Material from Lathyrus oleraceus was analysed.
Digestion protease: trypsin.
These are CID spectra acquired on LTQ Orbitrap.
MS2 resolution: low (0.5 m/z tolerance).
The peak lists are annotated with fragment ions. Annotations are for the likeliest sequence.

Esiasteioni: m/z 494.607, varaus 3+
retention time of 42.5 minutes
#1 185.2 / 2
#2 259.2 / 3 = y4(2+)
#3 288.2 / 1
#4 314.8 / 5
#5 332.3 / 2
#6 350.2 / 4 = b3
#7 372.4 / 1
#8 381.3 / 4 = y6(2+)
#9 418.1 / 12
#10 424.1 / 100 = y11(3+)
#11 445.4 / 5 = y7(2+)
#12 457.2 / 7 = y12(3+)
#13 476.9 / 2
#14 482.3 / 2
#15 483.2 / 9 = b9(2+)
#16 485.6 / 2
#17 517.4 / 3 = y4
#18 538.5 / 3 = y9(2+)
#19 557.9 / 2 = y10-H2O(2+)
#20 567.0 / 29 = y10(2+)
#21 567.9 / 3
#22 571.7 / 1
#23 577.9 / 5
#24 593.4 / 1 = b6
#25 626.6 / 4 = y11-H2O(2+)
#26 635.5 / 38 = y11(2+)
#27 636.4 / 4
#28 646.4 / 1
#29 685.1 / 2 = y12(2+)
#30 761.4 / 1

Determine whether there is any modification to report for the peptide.
The answer is no.

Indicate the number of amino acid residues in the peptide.
Its length is 13 residues.

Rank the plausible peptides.
IVHGGEKDETKLR
Confidence in the match: near certain

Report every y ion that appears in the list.
y4, y6, y7, y9, y10, y11 and y12.

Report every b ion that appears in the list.
b3, b6 and b9.

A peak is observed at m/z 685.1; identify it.
m/z 685.1: y12(2+), the last 12 residues (VHGGEKDETKLR), charge 2+.